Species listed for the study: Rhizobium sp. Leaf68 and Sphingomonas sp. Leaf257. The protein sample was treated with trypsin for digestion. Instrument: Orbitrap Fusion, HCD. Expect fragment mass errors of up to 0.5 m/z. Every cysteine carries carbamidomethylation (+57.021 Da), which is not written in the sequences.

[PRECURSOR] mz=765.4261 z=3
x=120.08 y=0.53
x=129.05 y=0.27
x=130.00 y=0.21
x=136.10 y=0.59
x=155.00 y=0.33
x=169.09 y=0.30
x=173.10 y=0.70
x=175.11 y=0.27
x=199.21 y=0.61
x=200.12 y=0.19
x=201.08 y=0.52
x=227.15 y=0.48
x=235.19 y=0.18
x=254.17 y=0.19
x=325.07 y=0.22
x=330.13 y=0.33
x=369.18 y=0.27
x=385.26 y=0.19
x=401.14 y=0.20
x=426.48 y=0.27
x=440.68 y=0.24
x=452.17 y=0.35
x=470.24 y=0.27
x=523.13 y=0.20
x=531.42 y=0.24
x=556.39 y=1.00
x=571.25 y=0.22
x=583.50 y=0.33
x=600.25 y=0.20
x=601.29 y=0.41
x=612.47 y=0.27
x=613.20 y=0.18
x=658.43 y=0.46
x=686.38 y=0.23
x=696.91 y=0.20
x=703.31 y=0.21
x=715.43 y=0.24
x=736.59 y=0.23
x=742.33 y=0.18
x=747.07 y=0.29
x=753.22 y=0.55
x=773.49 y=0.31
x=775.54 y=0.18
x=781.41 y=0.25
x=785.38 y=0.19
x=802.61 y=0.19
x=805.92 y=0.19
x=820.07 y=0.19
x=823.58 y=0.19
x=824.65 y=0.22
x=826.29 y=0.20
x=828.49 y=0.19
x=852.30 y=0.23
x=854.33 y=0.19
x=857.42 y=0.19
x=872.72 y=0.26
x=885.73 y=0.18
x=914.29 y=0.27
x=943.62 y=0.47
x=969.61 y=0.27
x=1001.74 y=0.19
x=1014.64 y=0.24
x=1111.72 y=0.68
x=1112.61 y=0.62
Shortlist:
1) SIEEAAPTVATLPAGLDSGILLR (0.99)
Molecular formula: C101H172N26O34
Error: +1.5 ppm
Intensity explained: 33%
Bonds covered: 11 of 22
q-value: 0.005
Protein: Efflux transporter outer membrane subunit (N4G62_15070, A0ABU5LTT4)
Position in protein: 314-336
Order not shown by the fragments: S1-I2, E4-A6, P7-A10, G15-L16, S18-L22
Peak assignments:
a2: 173.10
y1: 175.11
b2: 201.08
b3: 330.13
y11^2+: 556.39
b12-H2O^2+: 583.50
b6: 601.29
y12^2+: 613.20
y6: 658.43
y7: 773.49
b8-H2O: 781.41
y9: 943.62
b10: 969.61
y10: 1014.64
y11: 1111.72